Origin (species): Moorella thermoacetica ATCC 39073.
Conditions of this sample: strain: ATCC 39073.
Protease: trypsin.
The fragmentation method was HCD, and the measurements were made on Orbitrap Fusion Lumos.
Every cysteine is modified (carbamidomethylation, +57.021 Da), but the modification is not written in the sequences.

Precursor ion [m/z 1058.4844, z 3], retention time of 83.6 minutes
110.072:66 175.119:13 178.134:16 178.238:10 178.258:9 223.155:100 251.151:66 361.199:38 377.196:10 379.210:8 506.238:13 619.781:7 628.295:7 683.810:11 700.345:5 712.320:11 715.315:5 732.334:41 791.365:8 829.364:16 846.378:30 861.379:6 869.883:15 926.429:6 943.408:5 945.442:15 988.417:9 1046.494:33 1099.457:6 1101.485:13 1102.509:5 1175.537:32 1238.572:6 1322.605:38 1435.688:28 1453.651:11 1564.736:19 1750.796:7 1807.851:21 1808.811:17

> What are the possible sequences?
#1 HIQTGYESAGGHQGWELFETVNPEEMAR [very high, 99%]

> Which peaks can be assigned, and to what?
110.072 is Imm-H | 175.119 is y1+ | 223.155 is a2+ | 251.151 is b2+ | 361.199 is b3-H2O+ | 377.196 is y3+ | 379.210 is b3+ | 506.238 is y4+ | 619.781 is b12++ | 683.810 is b13++ | 700.345 is b6+ | 712.320 is b14++ | 715.315 is y6-NH3+ | 732.334 is y6+ | 829.364 is y7-NH3+ | 846.378 is y7+ | 861.379 is b16-NH3++ | 869.883 is b16++ | 926.429 is b17++ | 945.442 is y8+ | 1046.494 is y9+ | 1101.485 is b11+ | 1175.537 is y10+ | 1238.572 is b12+ | 1322.605 is y11+ | 1435.688 is y12+ | 1453.651 is y26-NH3++ | 1564.736 is y13+ | 1750.796 is y14+ | 1807.851 is y15+

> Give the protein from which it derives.
Metalloprotease TldD (Moth_1542, Q2RI88), residues 183 to 210.

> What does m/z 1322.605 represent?
mz=1322.605; ion=y11+; description=the last 11 residues (FETVNPEEMAR), charge 1+